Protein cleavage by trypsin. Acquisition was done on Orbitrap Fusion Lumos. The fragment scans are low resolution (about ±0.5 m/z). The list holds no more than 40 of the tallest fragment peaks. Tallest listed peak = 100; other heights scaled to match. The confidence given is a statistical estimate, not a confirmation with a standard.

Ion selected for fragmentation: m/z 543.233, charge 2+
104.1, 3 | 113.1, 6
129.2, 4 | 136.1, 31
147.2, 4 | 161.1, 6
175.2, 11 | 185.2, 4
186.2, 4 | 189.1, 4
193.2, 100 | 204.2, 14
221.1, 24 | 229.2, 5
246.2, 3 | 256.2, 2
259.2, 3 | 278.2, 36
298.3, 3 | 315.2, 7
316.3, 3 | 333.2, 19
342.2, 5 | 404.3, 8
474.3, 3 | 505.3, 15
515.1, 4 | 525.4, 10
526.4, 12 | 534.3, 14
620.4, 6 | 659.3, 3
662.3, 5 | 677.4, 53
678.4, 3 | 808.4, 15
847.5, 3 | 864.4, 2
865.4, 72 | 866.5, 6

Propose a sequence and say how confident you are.
* GYGMGDTAEGK (very high, 99%)

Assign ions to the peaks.
104.1 -> immonium M, 129.2 -> y1-H2O, 136.1 -> immonium Y, 147.2 -> y1, 193.2 -> a2, 204.2 -> y2, 221.1 -> b2, 278.2 -> b3, 315.2 -> y3-H2O, 333.2 -> y3, 404.3 -> y4, 505.3 -> y5, 534.3 -> precursor-H2O^2, 620.4 -> y6, 659.3 -> y7-H2O, 677.4 -> y7, 678.4 -> y7 13C, 808.4 -> y8, 847.5 -> y9-H2O, 864.4 -> b9-H2O, 865.4 -> y9, 866.5 -> y9 13C

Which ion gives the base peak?
m/z 193.2 is labelled a2, which refers to the first 2 residues (GY), charge 1+, minus CO.

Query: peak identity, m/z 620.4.
m/z: 620.4 | Ion: y6 | Description: the last 6 residues (DTAEGK), charge 1+

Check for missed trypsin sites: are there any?
Zero missed sites.

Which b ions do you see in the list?
b2 and b3.